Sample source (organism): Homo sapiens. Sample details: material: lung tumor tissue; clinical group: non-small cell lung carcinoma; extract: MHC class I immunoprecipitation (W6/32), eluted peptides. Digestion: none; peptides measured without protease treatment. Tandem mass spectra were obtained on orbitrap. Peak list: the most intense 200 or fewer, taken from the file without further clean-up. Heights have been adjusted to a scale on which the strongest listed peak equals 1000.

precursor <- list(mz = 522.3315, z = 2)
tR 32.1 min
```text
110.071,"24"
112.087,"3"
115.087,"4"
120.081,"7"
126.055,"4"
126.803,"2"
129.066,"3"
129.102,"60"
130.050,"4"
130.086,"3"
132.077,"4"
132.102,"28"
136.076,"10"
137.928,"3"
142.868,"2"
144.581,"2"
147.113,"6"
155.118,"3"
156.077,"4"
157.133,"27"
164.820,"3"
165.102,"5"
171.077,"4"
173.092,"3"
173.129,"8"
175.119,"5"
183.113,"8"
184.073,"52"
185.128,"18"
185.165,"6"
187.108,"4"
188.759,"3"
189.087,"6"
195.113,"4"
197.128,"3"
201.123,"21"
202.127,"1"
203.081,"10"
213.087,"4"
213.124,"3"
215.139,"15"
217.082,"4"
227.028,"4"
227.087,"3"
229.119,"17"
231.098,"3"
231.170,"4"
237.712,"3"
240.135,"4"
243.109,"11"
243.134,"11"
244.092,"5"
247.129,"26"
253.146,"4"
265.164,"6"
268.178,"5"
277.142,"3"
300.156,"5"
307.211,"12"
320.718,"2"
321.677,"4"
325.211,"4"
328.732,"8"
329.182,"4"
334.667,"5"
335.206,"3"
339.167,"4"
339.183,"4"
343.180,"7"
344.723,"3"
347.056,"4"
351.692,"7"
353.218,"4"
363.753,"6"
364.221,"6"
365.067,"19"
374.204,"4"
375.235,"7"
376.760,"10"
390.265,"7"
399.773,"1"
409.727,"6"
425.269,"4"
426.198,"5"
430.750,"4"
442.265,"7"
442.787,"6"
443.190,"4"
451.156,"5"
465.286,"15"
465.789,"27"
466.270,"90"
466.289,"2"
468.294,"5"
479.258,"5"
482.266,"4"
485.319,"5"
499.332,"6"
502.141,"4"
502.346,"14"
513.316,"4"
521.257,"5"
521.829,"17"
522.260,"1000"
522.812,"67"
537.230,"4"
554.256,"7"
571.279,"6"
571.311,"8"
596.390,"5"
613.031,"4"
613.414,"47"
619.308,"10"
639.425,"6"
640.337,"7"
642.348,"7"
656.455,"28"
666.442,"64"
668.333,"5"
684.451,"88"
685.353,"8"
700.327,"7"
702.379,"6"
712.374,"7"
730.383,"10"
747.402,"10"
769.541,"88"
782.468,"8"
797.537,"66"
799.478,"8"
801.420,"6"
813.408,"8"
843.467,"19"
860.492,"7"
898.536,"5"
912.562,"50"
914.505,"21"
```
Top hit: KRVTKALDL
Est. probability: 99%
Other contenders: none close
Mods: none
Chemical formula: C46H86N14O13
Error: -1.4 ppm
Intensity explained: 21%
Backbone bonds with an ion: 5 of 8
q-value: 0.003
Protein's organism: Homo sapiens
Neutral mass: 1042.648 Da
Order not fixed by the main ion series: K1-T4
What each peak is: 112.087 R-NH3 immonium; 132.102 y1; 229.119 y2-H2O; 247.129 y2; 268.178 b2-NH3; 300.156 int. ALD; 307.211 b5(2+); 390.265 b7-H2O(2+); 468.294 b4-NH3; 485.319 b4; 596.390 b5-NH3; 613.414 b5; 656.455 a6; 666.442 b6-H2O; 684.451 b6; 769.541 a7; 797.537 b7; 898.536 y8-NH3; 912.562 b8